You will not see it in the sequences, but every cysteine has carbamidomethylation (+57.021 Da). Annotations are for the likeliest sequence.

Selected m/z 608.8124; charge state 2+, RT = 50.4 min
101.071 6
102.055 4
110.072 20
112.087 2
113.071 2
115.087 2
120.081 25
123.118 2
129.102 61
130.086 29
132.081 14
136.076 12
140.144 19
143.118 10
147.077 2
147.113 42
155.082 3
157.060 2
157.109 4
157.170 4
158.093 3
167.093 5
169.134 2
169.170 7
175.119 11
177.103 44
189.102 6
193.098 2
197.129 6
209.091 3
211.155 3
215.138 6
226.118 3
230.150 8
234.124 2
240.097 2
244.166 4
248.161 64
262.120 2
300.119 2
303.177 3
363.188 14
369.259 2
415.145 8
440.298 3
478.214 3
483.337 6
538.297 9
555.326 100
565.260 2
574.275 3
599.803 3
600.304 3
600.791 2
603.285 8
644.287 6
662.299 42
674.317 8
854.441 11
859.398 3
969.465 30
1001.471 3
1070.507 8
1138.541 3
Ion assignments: {"147.113": "y1", "248.161": "y2", "363.188": "y3", "478.214": "y4", "662.299": "y6", "369.259": "b3", "440.298": "b4", "555.326": "b5", "854.441": "b8", "969.465": "b9", "1070.507": "b10", "129.102": "y1-18", "130.086": "y1-17", "230.150": "y2-18", "644.287": "y6-18", "538.297": "b5-17", "599.803": "precursor-18^2+", "600.304": "precursor-17^2+", "300.119": "internal-DPS", "415.145": "internal-DPSD", "112.087": "immonium R-17"}
Top hit: RVLADPSDDTK
Reliability: 99%
PTMs: none | Molecular formula: C50H85N15O20 | Calculated mass: 1215.6095 Da | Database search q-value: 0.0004 | Observed mass: 1215.610 Da | Termini: one end was not made by the enzyme

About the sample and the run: Organism(s): Homo sapiens. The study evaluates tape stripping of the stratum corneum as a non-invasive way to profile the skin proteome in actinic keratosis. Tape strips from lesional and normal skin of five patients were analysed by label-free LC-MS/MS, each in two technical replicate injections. Tape-stripped stratum corneum; RapiGest extraction with sonication and heating, TCEP reduction, iodoacetamide alkylation, trypsin digestion, Oasis HLB desalting; label-free LC-MS/MS on Q Exactive. Sample details: material: skin stratum corneum (tape strip); clinical group: normal skin. Protease: trypsin. The instrument in this experiment was Q Exactive; ions were fragmented by HCD.